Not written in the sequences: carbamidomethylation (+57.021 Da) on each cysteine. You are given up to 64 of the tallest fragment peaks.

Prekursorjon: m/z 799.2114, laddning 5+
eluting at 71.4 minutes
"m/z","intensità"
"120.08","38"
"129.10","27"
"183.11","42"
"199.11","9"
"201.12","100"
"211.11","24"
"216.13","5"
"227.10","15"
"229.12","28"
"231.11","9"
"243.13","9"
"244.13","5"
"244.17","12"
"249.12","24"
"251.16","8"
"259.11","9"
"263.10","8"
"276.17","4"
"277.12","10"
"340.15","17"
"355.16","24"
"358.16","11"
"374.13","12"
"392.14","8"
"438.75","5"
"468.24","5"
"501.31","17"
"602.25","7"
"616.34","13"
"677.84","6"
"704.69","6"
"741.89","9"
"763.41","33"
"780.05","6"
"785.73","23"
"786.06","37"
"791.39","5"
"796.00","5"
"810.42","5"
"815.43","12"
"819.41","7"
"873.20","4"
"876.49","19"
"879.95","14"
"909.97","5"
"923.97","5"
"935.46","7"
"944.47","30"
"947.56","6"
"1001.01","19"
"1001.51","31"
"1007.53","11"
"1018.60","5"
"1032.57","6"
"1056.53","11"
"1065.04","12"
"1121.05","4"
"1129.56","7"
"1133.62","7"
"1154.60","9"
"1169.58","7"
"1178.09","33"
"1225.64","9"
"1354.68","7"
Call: EVEFDASKIKIEFTPEQIEEFKEAFMLFDRTPK - 0.99
Molecular formula: C184H279N41O56S; Theoretical neutral mass: 3990.9965 Da; Precursor error: +6.0 ppm; Intensity explained: 88%; Protein: Myosin light chain 3 (MYL3, P08590); Position in protein: 34-66; Order not fixed by the main ion series: E1-V2, F4-T14, R30-T31, P32-K33
Annotated peaks: y2 = 244.17 | y4 = 501.31 | y4²⁺ = 251.16 | y5 = 616.34 | y6 = 763.41 | y7 = 876.49 | y7²⁺ = 438.75 | y8 = 1007.53 | y9 = 1154.60 | y10 = 1225.64 | y11 = 1354.68 | y11²⁺ = 677.84 | y12²⁺ = 741.89 | y13²⁺ = 815.43 | y14²⁺ = 879.95 | y15²⁺ = 944.47 | y16²⁺ = 1001.01 | y17²⁺ = 1065.04 | y18²⁺ = 1129.56 | y19²⁺ = 1178.09 | y19³⁺ = 785.73 | b2 = 229.12 | b3 = 358.16 | y1-H2O = 129.10 | y15-H2O²⁺ = 935.46 | y17-NH3²⁺ = 1056.53 | y18-NH3²⁺ = 1121.05 | y19-NH3²⁺ = 1169.58 | b2-H2O = 211.11 | b3-H2O = 340.15 | b5-H2O = 602.25 | b14-H2O²⁺ = 810.42 | a2 = 201.12 | TP internal = 199.11 | SK internal = 216.13 | PE internal = 227.10 | FT-H2O internal = 231.11 | IE internal = 243.13 | FT internal = 249.12 | EF-H2O internal = 259.11 | FD internal = 263.10 | FK internal = 276.17 | EF internal = 277.12 | PEQ internal = 355.16 | EFD-H2O internal = 374.13 | EFD internal = 392.14 | PEQI internal = 468.24 | Imm-F = 120.08 | y19³⁺ M+1 = 786.06 | y16²⁺ M+1 = 1001.51

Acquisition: The sample derives from Homo sapiens. The sample: clinical group: histologically normal; time: fetal; material: heart; extract: basic reversed-phase peptide fractionation; method: basic reversed-phase fractionation, LTQ Orbitrap Elite; fraction: 17. Proteins were digested with trypsin. Peptides were fragmented with HCD.